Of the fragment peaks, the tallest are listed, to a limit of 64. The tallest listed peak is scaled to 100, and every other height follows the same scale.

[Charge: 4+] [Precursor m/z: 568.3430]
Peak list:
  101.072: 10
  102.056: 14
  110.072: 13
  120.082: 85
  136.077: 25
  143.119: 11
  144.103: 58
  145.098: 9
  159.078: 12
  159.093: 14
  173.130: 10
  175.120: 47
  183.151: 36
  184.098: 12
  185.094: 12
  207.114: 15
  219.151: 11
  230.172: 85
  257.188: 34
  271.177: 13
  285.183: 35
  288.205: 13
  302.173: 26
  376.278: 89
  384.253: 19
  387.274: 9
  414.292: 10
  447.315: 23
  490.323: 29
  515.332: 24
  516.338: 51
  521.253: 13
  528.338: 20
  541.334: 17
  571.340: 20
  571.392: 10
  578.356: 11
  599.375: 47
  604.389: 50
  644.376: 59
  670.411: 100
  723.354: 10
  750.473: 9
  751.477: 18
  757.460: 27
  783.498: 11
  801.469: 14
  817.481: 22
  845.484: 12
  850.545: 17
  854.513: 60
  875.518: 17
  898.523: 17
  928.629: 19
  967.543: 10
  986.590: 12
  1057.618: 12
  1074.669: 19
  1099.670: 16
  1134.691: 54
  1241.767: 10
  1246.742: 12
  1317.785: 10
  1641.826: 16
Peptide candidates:
1) [+229.1629]-IGD[+57.0215]GK[+229.1629]IFVAPIEQVIR, probability 35%
2) something else, probability 65%
Measured neutral mass: 2269.343 Da
Peaks accounted for: 101.072 -> imm(Q); 102.056 -> imm(E); 120.082 -> imm(F); 175.120 -> y1; 230.172 -> intact tag; 271.177 -> y2-NH3; 288.205 -> y2; 387.274 -> y3; 515.332 -> y4; 644.376 -> y5; 757.460 -> y6; 854.513 -> y7; 1246.742 -> b7

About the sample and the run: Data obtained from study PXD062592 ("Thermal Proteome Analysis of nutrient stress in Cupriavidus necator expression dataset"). Taxon: Cupriavidus necator H16. The sample: strain: H16; material: cells. The enzyme used for digestion was trypsin. The instrument was Q Exactive. Peaks come from MaxQuant's processed lists, in which most multiply charged fragments are given as 1+.